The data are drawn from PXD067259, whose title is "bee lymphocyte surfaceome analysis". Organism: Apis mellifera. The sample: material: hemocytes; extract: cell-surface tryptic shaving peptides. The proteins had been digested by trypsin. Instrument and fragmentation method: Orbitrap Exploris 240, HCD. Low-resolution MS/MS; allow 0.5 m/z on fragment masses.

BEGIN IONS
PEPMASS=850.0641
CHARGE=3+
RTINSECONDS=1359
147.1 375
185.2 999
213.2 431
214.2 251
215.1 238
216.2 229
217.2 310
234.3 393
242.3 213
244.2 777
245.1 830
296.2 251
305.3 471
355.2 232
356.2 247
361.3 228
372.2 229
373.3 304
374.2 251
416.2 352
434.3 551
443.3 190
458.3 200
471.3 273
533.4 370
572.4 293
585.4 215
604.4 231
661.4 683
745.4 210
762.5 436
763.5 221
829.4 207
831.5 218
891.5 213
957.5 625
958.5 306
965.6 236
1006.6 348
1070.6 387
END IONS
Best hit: LVNEEKDEIVDEEDETGAVEASK (high)
Formula: C105H170N26O47
Precursor error: -0.3 ppm
Intensity explained: 55%
Backbone bonds with an ion: 13 of 22
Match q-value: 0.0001
Source protein: Methionine aminopeptidase 2 (551771, A0A7M7R9Z3)
Species: Apis mellifera
Measured neutral mass: 2547.170 Da
Stretches of unproven order: L1-V2, N3-E8, V10-E13
Assigned peaks: 185.2: a2 | 661.4: y7 | 957.5: b8 | 434.3: y4 | 305.3: y3 | 762.5: y8 | 213.2: b2 | 234.3: y2 | 1070.6: b9 | 147.1: y1 | 533.4: y5 | 1006.6: y10 | 958.5: b8 13C | 604.4: y6 | 763.5: y8 13C | 585.4: b5 or b10^2+ | 891.5: y9 | 745.4: y8-NH3 | 829.4: b14^2+